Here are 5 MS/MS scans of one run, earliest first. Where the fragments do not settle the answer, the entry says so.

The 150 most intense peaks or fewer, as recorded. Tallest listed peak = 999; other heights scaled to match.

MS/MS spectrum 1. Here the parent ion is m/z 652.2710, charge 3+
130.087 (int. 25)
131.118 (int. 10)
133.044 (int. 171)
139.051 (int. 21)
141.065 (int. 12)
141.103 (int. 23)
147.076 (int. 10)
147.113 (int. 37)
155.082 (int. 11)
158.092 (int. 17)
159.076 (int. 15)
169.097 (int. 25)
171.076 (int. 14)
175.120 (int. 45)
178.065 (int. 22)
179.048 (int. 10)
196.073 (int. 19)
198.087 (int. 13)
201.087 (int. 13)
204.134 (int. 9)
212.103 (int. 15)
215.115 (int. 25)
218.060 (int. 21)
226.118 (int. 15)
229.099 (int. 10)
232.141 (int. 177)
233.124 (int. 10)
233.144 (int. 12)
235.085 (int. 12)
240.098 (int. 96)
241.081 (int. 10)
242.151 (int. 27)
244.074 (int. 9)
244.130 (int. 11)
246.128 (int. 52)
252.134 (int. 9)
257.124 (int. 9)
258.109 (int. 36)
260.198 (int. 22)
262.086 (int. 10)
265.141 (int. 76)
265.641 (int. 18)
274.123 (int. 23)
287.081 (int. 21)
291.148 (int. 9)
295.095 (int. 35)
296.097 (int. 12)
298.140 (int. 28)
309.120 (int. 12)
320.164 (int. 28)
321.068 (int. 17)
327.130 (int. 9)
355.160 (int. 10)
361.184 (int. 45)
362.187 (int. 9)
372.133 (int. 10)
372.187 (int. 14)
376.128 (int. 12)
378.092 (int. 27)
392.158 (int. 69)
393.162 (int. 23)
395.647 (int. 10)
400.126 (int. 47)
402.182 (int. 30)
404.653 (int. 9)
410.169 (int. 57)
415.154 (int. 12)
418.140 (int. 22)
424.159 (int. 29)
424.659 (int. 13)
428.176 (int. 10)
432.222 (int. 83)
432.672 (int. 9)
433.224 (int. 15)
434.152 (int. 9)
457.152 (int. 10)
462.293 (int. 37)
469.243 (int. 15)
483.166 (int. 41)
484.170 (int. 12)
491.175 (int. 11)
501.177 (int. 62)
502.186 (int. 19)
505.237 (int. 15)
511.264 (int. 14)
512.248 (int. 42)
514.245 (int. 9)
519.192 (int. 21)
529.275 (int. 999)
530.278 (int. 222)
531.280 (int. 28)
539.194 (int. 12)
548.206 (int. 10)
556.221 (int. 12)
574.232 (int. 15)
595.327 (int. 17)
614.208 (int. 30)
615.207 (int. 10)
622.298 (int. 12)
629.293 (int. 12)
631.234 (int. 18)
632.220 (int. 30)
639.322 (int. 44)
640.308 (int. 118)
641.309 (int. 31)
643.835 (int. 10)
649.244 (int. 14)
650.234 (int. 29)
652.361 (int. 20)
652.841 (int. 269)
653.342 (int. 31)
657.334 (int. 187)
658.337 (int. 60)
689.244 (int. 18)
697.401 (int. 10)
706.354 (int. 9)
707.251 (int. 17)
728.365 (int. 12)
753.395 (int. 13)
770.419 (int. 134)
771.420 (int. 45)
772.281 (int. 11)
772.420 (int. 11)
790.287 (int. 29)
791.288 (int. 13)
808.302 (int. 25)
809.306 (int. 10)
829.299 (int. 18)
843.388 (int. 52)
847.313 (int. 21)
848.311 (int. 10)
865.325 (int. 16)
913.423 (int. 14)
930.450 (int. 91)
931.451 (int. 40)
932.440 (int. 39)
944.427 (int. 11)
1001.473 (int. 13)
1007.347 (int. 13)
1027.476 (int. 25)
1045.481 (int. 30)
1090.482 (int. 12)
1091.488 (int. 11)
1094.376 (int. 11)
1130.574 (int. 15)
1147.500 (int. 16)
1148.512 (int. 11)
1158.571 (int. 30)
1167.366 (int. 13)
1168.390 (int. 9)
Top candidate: EQC[Carbamidomethyl]TMGTGC[Carbamidomethyl]C[Carbamidomethyl]LQPAEGR
Reliability: near certain
Alternatives: -
Share of listed intensity explained: 71%
Protein: Tenascin (Tnc, Q80YX1)
Precursor neutral mass: 1953.791 Da
Matched peaks: y1 +R 175.120, y2 +G 232.141, y3 +E 361.184, y4 +A 432.222, y5 +P 529.275, y5^2 265.141, y6 +Q 657.334, y7 +L 770.419, y8 +C[Carbamidomethyl] 930.450, y9 +C[Carbamidomethyl] 1090.482, y10 +G 1147.500, b2 +EQ 258.109, b3 +C[Carbamidomethyl] 418.140, b4 +T 519.192, b5 +M 650.234, b6 +G 707.251, b7 +T 808.302, b8 +G 865.325, y1-17 158.092, y2-17 215.115, y5-18 511.264, y5-17 512.248, y6-18 639.322, y6-17 640.308, y6-18^2 320.164, y7-17 753.395, y8-17 913.423, b2-18 240.098, b2-17 241.081, b3-18 400.126, b4-18 501.177, b5-18 632.220, b6-18 689.244, b7-18 790.287, b8-18 847.313, b9-18 1007.347, b10-18 1167.366, int(GT-18) 141.065, int(PA-28) 141.103, int(GT) 159.076, int(PA) 169.097, int(AE) 201.087, int(GC[Carbamidomethyl]) 218.060, int(QP) 226.118, int(LQ) 242.151, int(C[Carbamidomethyl]T-18) 244.074, int(C[Carbamidomethyl]L-28) 246.128, int(C[Carbamidomethyl]T) 262.086, int(C[Carbamidomethyl]L) 274.123, int(PAE) 298.140, int(C[Carbamidomethyl]C[Carbamidomethyl]) 321.068, int(PAEG) 355.160, int(GTGC[Carbamidomethyl]) 376.128, int(GC[Carbamidomethyl]C[Carbamidomethyl]) 378.092, int(C[Carbamidomethyl]LQ) 402.182, int(C[Carbamidomethyl]C[Carbamidomethyl]L) 434.152, int(GC[Carbamidomethyl]C[Carbamidomethyl]L) 491.175, C(cam) immonium 133.044, y2 M+1 233.144, y5^2 M+1 265.641, y3 M+1 362.187, y4 M+1 433.224, b4-18 M+1 502.186, y5 M+1 530.278, y5 M+2 531.280, y6-17 M+1 641.309, y6 M+1 658.337, y7 M+1 771.420, y7 M+2 772.420, b7-18 M+1 791.288, b7 M+1 809.306, b8-18 M+1 848.311, y8 M+1 931.451, y9 M+1 1091.488, y10 M+1 1148.512
Looks chimeric with: DRDLEVDTTLK, 2+, precursor 652.84. Ions: y1 147.113, y2 260.198, y4 462.293, b5 629.293, b6 728.365, b7 843.388, b9 1045.481, b10 1158.571

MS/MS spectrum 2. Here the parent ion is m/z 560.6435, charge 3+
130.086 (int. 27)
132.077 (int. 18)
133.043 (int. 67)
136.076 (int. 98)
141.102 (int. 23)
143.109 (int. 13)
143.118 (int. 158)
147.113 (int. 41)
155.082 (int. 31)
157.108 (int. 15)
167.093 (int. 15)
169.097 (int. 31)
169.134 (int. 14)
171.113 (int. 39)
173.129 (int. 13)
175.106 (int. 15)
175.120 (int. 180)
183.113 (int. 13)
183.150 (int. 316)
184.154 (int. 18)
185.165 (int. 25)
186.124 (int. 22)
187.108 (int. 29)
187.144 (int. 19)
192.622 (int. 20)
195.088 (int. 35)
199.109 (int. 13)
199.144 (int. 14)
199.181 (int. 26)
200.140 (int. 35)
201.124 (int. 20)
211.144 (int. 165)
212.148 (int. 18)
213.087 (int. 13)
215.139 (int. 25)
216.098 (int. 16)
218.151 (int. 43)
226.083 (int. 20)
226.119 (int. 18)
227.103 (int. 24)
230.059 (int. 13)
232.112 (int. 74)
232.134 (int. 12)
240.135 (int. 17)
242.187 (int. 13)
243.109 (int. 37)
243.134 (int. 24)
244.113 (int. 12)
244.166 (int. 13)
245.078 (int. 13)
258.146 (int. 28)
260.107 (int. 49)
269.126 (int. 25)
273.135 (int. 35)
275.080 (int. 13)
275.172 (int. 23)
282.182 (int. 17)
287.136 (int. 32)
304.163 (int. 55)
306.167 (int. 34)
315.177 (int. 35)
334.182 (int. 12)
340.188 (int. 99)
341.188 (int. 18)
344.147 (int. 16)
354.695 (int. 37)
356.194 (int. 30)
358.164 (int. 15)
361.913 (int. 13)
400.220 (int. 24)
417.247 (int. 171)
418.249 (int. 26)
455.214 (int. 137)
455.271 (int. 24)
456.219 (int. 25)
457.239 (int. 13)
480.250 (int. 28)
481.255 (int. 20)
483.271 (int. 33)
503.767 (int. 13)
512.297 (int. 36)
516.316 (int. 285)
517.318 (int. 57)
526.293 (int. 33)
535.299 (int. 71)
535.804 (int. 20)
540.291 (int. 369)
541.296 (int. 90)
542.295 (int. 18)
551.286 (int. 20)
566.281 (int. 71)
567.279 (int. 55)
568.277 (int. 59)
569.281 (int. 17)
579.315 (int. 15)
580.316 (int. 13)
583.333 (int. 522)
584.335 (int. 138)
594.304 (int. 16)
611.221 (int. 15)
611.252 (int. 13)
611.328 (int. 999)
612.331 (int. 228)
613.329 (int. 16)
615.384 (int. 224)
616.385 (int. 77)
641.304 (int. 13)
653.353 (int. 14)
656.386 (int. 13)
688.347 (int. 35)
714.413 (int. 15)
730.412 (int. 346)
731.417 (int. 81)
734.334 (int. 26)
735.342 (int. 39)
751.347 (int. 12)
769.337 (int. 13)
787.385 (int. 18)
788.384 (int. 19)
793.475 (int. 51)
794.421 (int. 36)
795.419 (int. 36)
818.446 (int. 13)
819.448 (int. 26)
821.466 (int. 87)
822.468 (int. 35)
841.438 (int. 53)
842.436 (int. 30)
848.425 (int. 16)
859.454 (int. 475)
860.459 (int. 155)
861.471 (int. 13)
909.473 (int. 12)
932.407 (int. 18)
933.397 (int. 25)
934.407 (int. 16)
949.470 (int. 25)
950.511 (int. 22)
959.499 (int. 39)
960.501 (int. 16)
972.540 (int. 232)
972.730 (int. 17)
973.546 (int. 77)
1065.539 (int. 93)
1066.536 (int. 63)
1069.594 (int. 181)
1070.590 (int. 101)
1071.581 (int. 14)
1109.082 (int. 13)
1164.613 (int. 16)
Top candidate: FKTYAPLAFRYFR
Reliability: likely
Alternatives: -
Precursor neutral mass: 1678.909 Da
Matched peaks: y1 +R 175.120, y3^2 +YF 243.134, y6 +AFR 859.454, y7 +L 972.540, y8 +P 1069.594, y8^2 535.299, b4 540.291, b5 +A 611.328, b5^2 306.167, b6^2 +P 354.695, b7 +L 821.466, y1-18 157.108, b5-17 594.304, int(APL) 282.182, Y immonium 136.076, y8^2 M+1 535.804, b4 M+1 541.296, b4 M+2 542.295, b5 M+1 612.331, b5 M+2 613.329, b7 M+1 822.468, y6 M+1 860.459, y7 M+1 973.546, y8 M+1 1070.590

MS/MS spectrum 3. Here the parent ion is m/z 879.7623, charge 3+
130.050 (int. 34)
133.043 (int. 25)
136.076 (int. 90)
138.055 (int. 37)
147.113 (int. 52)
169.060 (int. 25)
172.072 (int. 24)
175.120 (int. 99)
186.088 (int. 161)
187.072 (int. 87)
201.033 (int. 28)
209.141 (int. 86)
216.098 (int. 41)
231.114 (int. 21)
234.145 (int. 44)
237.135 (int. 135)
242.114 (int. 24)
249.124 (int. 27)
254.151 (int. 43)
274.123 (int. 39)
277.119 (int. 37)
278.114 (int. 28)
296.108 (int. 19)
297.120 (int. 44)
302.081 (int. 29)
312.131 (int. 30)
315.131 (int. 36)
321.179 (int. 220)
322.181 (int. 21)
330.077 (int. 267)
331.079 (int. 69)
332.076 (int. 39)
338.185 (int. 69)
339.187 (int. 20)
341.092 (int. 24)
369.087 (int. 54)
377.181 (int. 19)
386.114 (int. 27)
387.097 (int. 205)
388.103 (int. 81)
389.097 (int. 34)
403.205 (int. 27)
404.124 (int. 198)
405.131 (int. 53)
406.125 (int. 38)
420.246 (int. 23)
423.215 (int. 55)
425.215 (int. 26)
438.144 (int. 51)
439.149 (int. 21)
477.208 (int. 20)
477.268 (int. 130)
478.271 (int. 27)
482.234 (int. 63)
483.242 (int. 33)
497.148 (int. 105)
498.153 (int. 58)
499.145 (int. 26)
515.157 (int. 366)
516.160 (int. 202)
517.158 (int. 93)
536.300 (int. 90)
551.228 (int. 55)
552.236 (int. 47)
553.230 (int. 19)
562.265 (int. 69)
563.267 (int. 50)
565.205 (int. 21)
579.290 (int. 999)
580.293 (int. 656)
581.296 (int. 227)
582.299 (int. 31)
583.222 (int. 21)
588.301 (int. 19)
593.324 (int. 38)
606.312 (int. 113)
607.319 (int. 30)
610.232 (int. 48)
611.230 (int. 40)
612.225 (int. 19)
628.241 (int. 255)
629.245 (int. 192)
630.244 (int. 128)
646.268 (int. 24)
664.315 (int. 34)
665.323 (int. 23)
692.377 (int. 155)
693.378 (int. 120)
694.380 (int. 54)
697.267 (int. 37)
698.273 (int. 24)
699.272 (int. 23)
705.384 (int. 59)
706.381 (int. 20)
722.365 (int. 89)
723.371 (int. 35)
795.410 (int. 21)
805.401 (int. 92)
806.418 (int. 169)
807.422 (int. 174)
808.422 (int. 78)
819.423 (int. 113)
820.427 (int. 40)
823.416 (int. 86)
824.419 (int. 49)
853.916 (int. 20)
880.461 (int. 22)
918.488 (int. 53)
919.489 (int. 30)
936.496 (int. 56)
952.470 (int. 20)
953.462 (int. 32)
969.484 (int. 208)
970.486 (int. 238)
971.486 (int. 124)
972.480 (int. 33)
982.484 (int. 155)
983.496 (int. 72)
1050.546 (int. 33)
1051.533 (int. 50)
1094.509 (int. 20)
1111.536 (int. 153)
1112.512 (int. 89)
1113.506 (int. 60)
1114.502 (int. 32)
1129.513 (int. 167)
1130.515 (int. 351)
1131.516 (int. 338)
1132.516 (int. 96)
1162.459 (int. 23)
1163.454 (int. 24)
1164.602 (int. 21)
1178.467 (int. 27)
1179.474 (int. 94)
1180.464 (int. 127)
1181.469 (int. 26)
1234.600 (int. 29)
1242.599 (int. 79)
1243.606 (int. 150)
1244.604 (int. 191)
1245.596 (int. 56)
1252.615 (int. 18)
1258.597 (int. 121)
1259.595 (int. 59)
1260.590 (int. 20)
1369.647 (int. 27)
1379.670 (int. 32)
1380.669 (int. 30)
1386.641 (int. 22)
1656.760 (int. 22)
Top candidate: HVWLGETINGGSQFEYNVEGVSSK
Reliability: near certain
Alternatives: -
Share of listed intensity explained: 21%
Protein: Collagen alpha-2(I) chain (Col1a2, Q01149)
Precursor neutral mass: 2636.265 Da
Matched peaks: y1 +K 147.113, y2 +S 234.145, y3 +S 321.179, y4 +V 420.246, y5 +G 477.268, y6 +E 606.312, y7 +V 705.384, y8 +N 819.423, y9 +Y 982.484, y10 +E 1111.536, y11 +F 1258.597, y12 +Q 1386.641, b2 +HV 237.135, b3 +W 423.215, b4 +L 536.300, b5 +G 593.324, b6 +E 722.365, b7 +T 823.416, b8 +I 936.496, b9 +N 1050.546, b11 +GG 1164.602, b13 +SQ 1379.670, y6-18 588.301, y10-17 1094.509, y12-17 1369.647, b7-18 805.401, b7-18^2 403.205, b8-18 918.488, b12-17 1234.600, a2 209.141, int(YNV) 377.181, Y immonium 136.076, y3 M+1 322.181, y5 M+1 478.271, y6 M+1 607.319, y7 M+1 706.381, b6 M+1 723.371, y8 M+1 820.427, b7 M+1 824.419, b8-18 M+1 919.489, y11 M+1 1259.595, y11 M+2 1260.590, b13 M+1 1380.669

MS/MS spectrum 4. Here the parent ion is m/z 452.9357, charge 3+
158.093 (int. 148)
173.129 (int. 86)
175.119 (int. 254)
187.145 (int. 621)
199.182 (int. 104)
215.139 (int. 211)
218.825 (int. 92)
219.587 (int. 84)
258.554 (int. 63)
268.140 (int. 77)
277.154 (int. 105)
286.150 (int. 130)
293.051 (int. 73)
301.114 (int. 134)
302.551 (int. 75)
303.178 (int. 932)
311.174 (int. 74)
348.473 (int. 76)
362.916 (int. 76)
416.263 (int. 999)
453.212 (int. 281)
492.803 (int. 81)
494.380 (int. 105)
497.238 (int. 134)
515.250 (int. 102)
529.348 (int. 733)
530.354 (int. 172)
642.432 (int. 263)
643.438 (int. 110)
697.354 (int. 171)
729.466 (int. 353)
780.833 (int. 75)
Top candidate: TLGDQLSLLLGAR
Reliability: near certain
Alternatives: -
Share of listed intensity explained: 78%
Protein: C-type mannose receptor 2 (Mrc2, Q64449)
Precursor neutral mass: 1355.785 Da
Matched peaks: y1 +R 175.119, y3 +GA 303.178, y4 +L 416.263, y5 +L 529.348, y6 +L 642.432, y7 +S 729.466, b2 +TL 215.139, b5 +GDQ 515.250, y1-17 158.093, y3-17 286.150, b5-18 497.238, b7-18 697.354, a2 187.145, int(GDQ) 301.114, y5 M+1 530.354, y6 M+1 643.438

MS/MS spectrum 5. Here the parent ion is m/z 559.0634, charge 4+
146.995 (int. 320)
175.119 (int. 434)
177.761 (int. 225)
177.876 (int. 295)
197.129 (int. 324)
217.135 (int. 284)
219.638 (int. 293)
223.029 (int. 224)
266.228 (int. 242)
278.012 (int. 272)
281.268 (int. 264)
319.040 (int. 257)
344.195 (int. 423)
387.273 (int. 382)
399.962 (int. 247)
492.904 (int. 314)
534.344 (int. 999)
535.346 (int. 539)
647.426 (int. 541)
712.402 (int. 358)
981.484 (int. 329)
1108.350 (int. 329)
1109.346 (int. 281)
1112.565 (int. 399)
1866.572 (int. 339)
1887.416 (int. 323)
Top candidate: LTFPLDYHLNQPFLFVLR
Reliability: toss-up
Alternatives: LTFPLDYHLNQPFIFVLR (long shot)
These differ only by I and L, which have the same mass.
Precursor neutral mass: 2232.224 Da
Matched peaks, taking the likeliest candidate: y1 +R 175.119, y3 +VL 387.273, y4 +F 534.344, y5 +L 647.426, b2-18 197.129, b3-18 344.195, y4 M+1 535.346

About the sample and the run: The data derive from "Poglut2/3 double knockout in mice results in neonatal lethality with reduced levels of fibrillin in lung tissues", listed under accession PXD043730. The sample under study is from Mus musculus. Protease: trypsin. Instrument = Q Exactive; fragmentation = HCD.